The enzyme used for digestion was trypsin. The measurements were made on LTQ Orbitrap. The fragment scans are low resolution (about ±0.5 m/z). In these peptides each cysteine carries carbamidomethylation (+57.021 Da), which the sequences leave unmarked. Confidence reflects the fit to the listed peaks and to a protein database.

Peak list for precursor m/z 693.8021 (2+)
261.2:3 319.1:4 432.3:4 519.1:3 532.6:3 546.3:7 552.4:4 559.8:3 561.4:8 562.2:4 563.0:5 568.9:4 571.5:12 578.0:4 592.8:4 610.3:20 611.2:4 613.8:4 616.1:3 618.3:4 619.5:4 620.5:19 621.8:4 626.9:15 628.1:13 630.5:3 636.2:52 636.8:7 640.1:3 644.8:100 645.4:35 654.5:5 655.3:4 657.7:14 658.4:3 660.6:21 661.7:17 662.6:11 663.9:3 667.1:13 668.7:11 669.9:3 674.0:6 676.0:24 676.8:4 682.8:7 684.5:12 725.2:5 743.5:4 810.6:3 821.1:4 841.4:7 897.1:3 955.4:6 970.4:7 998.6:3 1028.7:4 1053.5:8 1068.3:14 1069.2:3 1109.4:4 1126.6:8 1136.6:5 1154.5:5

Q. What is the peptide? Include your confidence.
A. LM(+15.99)KDGS(+79.97)LNLGNE
ID confidence: very strong
Other candidates: none found

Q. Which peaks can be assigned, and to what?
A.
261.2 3 b2
319.1 4 y3
432.3 4 y4
519.1 3 ?
532.6 3 ?
546.3 7 y5
552.4 4 ?
559.8 3 ?
561.4 8 b5
562.2 4 ?
563.0 5 ?
568.9 4 ?
571.5 12 b11-98^2+
578.0 4 ?
592.8 4 ?
610.3 20 ?
611.2 4 ?
613.8 4 ?
616.1 3 ?
618.3 4 ?
619.5 4 ?
620.5 19 b11^2+
621.8 4 ?
626.9 15 ?
628.1 13 ?
630.5 3 b6-98
636.2 52 ?
636.8 7 ?
640.1 3 ?
644.8 100 precursor-98^2+
645.4 35 ?
654.5 5 ?
655.3 4 ?
657.7 14 ?
658.4 3 ?
660.6 21 ?
661.7 17 ?
662.6 11 ?
663.9 3 ?
667.1 13 ?
668.7 11 ?
669.9 3 ?
674.0 6 ?
676.0 24 ?
676.8 4 ?
682.8 7 ?
684.5 12 precursor-18^2+
725.2 5 ?
743.5 4 b7-98
810.6 3 ?
821.1 4 ?
841.4 7 b7
897.1 3 ?
955.4 6 b8
970.4 7 b9-98
998.6 3 ?
1028.7 4 y10-98
1053.5 8 ?
1068.3 14 b9
1069.2 3 b9 M+1
1109.4 4 ?
1126.6 8 y10
1136.6 5 ?
1154.5 5 ?

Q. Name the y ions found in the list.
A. y3, y4, y5 and y10.

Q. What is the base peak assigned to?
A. m/z 644.8: precursor-98^2+, the whole peptide after loss of phosphoric acid.